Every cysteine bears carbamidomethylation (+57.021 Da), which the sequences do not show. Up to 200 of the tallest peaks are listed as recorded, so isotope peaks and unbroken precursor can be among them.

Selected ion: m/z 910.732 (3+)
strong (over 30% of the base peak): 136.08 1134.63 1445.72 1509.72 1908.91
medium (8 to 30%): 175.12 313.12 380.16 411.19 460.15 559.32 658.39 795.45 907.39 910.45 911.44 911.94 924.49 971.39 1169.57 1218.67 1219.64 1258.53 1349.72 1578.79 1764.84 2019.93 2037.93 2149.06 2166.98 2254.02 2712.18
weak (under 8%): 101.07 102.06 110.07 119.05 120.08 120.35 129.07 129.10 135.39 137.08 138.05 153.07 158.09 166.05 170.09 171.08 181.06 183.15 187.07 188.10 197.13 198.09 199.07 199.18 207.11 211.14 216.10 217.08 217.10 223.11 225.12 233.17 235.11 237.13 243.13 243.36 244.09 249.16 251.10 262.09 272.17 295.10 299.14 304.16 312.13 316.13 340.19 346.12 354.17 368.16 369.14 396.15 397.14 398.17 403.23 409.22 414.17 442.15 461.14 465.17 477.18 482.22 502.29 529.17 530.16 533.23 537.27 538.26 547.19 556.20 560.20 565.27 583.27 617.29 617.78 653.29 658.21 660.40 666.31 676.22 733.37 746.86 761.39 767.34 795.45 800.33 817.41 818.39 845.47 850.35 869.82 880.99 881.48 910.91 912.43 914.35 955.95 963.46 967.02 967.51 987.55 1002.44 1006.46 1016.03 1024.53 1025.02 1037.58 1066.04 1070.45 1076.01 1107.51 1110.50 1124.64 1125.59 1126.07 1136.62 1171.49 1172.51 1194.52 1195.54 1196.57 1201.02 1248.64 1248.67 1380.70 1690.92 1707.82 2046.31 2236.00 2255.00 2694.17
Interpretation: QSNM(ox)SEESGGEGGDTNPLEHVGVVER
Confidence in the match: high
Calculated mass: 2729.1835 Da; Explained intensity: 39%; Bond coverage: 22 of 25; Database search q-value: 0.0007; Measured neutral mass: 2729.174 Da; Stretches of unproven order: Q1-S2, S8-G9, G13-D14
Interpreted peaks:
- a1+, 101.07
- immonium E, 102.06
- immonium H, 110.07
- y1-NH3+, 158.09
- y1+, 175.12
- internal PL-CO, 183.15
- internal GE, 187.07
- a2+, 188.10
- b2-H2O+, 198.09
- b2-NH3+, 199.07
- internal PL, 211.14
- b2+, 216.10
- internal SE, 217.08
- b2+ isotope, 217.10
- internal LE-H2O, 225.12
- internal HV, 237.13
- internal LE, 243.13
- internal GGE, 244.09
- internal NM(ox), 262.09
- y2+, 304.16
- b3-H2O+, 312.13
- b3-NH3+, 313.12
- internal PLE, 340.19
- internal SEE, 346.12
- y3+, 403.23
- b4-NH3+, 460.15
- b4+, 477.18
- y4+, 502.29
- b5-NH3+, 547.19
- y5+, 559.32
- y6+, 658.39
- b6-NH3+, 676.22
- y14++, 761.39
- y7+, 795.45
- y8+, 924.49
- y9+, 1037.58
- y10+, 1134.63
- y23++, 1201.02
- y11+, 1248.67
- y12+, 1349.72
- y15+, 1578.79
- y16+, 1707.82
- y17+, 1764.84
- y19+, 1908.91
- y20-H2O+, 2019.93
- y20+, 2037.93
- y21+, 2166.98
- y22-H2O+, 2236.00
- y22+, 2254.02

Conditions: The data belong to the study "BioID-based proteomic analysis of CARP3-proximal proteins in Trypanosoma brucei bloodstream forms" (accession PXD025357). The material is from Trypanosoma brucei. BioID streptavidin enrichment; short SDS-PAGE single band, reduction, alkylation, in-gel trypsin digest; nanoLC C18 108 min gradient on Q Exactive, positive mode, top-12 data-dependent HCD. The sample: material: cells; time: bloodstream form. Protein cleavage by trypsin. The experiment used Q Exactive as its mass spectrometer. Processing: isotope clusters collapsed and converted to charge 1; other peaks left as measured.